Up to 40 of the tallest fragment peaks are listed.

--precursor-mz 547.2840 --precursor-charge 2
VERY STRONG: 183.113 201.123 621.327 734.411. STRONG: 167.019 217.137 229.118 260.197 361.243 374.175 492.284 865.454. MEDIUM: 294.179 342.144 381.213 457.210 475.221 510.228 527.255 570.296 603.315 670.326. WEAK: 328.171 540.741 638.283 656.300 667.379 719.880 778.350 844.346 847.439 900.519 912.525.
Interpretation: EVMLEMTLK
Certainty: 0.99
PTMs: none
Formula: C47H84N10O15S2
Monoisotopic mass: 1092.5559 Da
Share of listed intensity explained: 65%
Cleavages seen: 6 of 8
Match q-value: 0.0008
Stretches of unproven order: E1-V2, L8-K9
Matched peaks:
ion	m/z
a2	201.123
b2	229.118
y2	260.197
b3-H2O	342.144
y3	361.243
internal-MLE	374.175
internal-LEMT	475.221
y4	492.284
y5-H2O	603.315
y5	621.327
y6	734.411
y7-H2O	847.439
y7	865.454

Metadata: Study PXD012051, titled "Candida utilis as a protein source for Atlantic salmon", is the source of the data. The sample was taken from Salmo salar. Proteins were digested with trypsin. Acquisition was done on Q Exactive.